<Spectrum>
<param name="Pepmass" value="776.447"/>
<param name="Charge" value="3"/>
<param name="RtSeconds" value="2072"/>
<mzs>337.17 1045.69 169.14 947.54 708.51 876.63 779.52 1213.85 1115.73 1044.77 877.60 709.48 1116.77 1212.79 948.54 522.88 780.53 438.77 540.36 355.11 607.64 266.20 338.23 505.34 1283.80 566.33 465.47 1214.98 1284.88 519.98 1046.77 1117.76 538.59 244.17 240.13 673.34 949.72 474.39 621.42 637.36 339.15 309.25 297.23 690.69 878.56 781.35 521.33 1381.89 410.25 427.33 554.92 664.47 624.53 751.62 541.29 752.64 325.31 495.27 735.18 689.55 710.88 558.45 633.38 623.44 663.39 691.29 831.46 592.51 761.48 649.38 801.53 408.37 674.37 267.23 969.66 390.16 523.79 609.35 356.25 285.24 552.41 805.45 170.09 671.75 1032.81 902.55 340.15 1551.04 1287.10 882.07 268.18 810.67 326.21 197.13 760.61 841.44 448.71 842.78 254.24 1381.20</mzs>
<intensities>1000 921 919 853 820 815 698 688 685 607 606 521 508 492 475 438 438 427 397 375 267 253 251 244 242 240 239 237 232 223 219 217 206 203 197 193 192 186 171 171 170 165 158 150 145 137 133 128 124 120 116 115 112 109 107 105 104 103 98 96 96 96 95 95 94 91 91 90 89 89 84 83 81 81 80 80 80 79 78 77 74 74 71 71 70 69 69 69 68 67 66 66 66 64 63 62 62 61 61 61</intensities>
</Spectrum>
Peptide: K[+27.9949]PVAAAAAAPAPAPAPAPAPAPAKPK - unlikely, 35% / [+27.9949]-KPVAAAAAAPAPAPAPAPAPAPAKPK - unlikely, 10%
Neutral mass: 2326.319 Da
Fragment assignments for the leading candidate: 244.17 [y2], 254.24 [b2], 325.31 [a3], 355.11 [b8++ or y7++], 438.77 [b10++ or y9++], 474.39 [b11++ or y10++], 495.27 [b5], 522.88 [b12++ or y11++], 540.36 [y5], 541.29 [y5 isotope], 558.45 [b13++ or y12++], 566.33 [b6], 637.36 [b7], 691.29 [y15++ or b16++], 708.51 [y7 or b8], 761.48 [b9-H2O or y8-H2O], 779.52 [y8 or b9], 801.53 [b19-H2O++ or y18-H2O++], 876.63 [y9], 947.54 [b11 or y10], 969.66 [b23-H2O++], 1044.77 [y11], 1115.73 [y12 or b13], 1212.79 [y13 or b14], 1283.80 [y14 or b15]

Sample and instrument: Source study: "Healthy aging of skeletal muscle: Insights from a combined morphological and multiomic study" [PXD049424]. The sample was taken from Homo sapiens. Sample details: material: skeletal muscle biopsy; clinical group: healthy (no neuromuscular disorder); extract: whole tissue protein lysate, tryptic digest. Digested with trypsin. Data were collected with HCD fragmentation on Orbitrap Fusion Lumos. Fragment masses are of low resolution, good to about 0.5 m/z.